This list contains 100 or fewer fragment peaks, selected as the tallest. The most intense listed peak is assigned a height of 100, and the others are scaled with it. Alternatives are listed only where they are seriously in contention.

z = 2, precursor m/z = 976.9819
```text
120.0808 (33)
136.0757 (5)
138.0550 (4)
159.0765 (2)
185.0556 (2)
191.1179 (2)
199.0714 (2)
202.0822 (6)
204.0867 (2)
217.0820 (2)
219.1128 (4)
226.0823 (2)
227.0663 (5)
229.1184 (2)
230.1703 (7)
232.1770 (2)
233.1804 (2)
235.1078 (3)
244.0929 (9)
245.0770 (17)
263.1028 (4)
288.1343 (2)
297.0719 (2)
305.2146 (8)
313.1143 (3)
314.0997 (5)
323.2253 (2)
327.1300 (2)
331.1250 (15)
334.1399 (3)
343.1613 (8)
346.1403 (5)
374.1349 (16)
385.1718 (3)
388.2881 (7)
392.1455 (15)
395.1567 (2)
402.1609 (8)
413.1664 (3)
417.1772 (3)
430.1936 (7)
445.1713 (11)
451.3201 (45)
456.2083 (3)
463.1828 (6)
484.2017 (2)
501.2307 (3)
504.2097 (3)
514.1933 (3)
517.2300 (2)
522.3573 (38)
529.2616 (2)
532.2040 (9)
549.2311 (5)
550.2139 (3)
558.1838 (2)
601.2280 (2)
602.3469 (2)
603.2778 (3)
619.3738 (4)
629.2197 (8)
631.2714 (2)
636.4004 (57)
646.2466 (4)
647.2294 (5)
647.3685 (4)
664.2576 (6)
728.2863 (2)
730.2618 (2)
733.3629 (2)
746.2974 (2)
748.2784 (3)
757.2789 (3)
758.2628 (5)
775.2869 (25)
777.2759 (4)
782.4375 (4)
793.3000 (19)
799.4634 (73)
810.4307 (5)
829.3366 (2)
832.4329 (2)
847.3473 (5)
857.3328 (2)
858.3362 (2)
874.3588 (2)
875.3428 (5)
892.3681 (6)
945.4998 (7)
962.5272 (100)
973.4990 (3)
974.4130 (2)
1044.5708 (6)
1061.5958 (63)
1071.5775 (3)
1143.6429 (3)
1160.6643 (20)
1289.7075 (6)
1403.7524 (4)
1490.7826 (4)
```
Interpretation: EDFASNEVVYYNAK[+304.2071]
Confidence: confident, 99%
Other candidates: n/a
Modifications: a TMTpro tag on K14 | Matched intensity: 82% | Cleavages seen: 12 of 13 | Source protein: Voltage-dependent calcium channel subunit alpha-2/delta-1 (Cacna2d1, P54290) | Residues: 115-128 | Organism: Rattus norvegicus | Neutral mass: 1951.949 Da | Stretches of unproven order: E1-D2
Fragment matches: Imm-F = 120.0808 | Imm-Y = 136.0757 | int AS = 159.0765 | int FA-CO = 191.1179 | int SN = 202.0822 | a2+ = 217.0820 | int FA = 219.1128 | int NE-H2O = 226.0823 | b2-H2O+ = 227.0663 | int EV = 229.1184 | int DF-CO = 235.1078 | int NE = 244.0929 | b2+ = 245.0770 | int DF = 263.1028 | whole tag = 305.2146 | int SNE-H2O = 313.1143 | int SNE = 331.1250 | int DFA = 334.1399 | int NEV = 343.1613 | b3-H2O+ = 374.1349 | b3+ = 392.1455 | int ASNE = 402.1609 | int SNEV = 430.1936 | b4-H2O+ = 445.1713 | y1+ = 451.3201 | b4+ = 463.1828 | y2+ = 522.3573 | b5-H2O+ = 532.2040 | b5+ = 550.2139 | y3-NH3+ = 619.3738 | y3+ = 636.4004 | b6-H2O+ = 646.2466 | b6-NH3+ = 647.2294 | b6+ = 664.2576 | b7-H2O+ = 775.2869 | y4-NH3+ = 782.4375 | b7+ = 793.3000 | y4+ = 799.4634 | b8-H2O+ = 874.3588 | b8-NH3+ = 875.3428 | b8+ = 892.3681 | y5-NH3+ = 945.4998 | y5+ = 962.5272 | b9-NH3+ = 974.4130 | y6-NH3+ = 1044.5708 | y6+ = 1061.5958 | y7-NH3+ = 1143.6429 | y7+ = 1160.6643 | y8+ = 1289.7075 | y9+ = 1403.7524 | y10+ = 1490.7826

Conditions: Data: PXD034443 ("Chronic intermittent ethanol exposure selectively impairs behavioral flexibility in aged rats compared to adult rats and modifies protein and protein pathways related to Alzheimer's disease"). The biological source of the sample is Rattus norvegicus. Conditions of this sample: material: hippocampus; time: young adult (8 weeks old at start); tmt mix: ethanol gavage and water gavage rats; fraction: 11. Peptides were generated by digestion with trypsin. Instrument: Q Exactive HF.